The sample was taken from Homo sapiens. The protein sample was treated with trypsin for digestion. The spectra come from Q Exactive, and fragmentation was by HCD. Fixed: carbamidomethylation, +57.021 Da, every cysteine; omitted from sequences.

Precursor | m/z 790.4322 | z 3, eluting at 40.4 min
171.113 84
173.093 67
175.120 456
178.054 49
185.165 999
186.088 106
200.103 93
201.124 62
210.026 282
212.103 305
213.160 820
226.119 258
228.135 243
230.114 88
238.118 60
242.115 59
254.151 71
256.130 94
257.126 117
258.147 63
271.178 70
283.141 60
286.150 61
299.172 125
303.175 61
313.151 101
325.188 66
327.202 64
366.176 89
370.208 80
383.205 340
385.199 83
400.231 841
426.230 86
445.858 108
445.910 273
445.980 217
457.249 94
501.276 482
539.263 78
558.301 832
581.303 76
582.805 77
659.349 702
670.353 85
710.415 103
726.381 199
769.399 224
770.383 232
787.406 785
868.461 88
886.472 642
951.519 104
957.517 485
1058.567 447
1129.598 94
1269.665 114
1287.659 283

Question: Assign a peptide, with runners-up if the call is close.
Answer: LVLGGAAQTASLGTATAVQTGTPQR
Confidence: confident, 99%

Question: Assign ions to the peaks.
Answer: 171.113 is internal-LG | 173.093 is internal-TA | 175.120 is y1 | 185.165 is a2 | 186.088 is internal-GGA | 200.103 is internal-AQ | 201.124 is internal-SL | 212.103 is internal-QT-H2O | 213.160 is b2 | 226.119 is internal-PQ | 228.135 is internal-VQ | 230.114 is internal-QT | 238.118 is internal-GTP-H2O | 256.130 is internal-GTP | 257.126 is internal-GGAA | 258.147 is internal-SLG | 286.150 is y2-NH3 | 299.172 is internal-AVQ | 303.175 is y2 | 327.202 is internal-VLGG | 383.205 is y3-NH3 | 385.199 is y7-H2O(2+) | 400.231 is y3 | 501.276 is y4 | 558.301 is y5 | 659.349 is y6 | 710.415 is b8 | 769.399 is y7-H2O | 770.383 is y7-NH3 | 787.406 is y7 | 868.461 is y8-H2O | 886.472 is y8 | 951.519 is b11-H2O | 957.517 is y9 | 1058.567 is y10 | 1129.598 is y11 | 1269.665 is y13-H2O | 1287.659 is y13

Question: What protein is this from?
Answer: Transcription initiation factor TFIID subunit 4 (TAF4, O00268), residues 550 to 574.

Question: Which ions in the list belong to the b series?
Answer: b2 and b8.